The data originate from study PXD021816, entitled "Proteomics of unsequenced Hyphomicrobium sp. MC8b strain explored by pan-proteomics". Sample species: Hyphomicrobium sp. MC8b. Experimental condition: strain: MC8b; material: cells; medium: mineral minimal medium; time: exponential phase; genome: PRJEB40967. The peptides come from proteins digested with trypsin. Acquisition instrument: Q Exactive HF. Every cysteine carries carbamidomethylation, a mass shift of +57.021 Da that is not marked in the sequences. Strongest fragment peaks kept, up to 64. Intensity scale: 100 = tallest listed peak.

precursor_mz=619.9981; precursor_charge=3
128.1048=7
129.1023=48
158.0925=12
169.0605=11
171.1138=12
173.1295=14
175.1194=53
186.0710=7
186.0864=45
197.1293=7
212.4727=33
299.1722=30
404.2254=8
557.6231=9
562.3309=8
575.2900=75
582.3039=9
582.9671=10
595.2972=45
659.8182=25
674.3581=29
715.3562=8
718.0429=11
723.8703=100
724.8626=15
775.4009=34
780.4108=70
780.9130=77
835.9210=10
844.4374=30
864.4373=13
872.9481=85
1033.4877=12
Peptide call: IGQIKEREETVGNQTR
Confidence: very strong
PTMs: none
Molecular formula: C76H132N26O28
Calculated monoisotopic mass: 1856.9704 Da
Matched intensity: 81%
Cleavages seen: 12 of 15
Precursor neutral mass: 1856.972 Da
Fragment matches:
723.8703 y12(2+)
872.9481 y15(2+)
780.9130 y13(2+)+i
575.2900 y5
780.4108 y13(2+)
175.1194 y1
595.2972 y10(2+)
186.0864 internal GQ
775.4009 y7
844.4374 y14(2+)
299.1722 b3
674.3581 y6
659.8182 y11(2+)
864.4373 y15-17(2+)
158.0925 y1-17
1033.4877 y9
171.1138 b2
835.9210 y14-17(2+)
582.3039 y15(3+)
715.3562 y12-17(2+)
404.2254 y3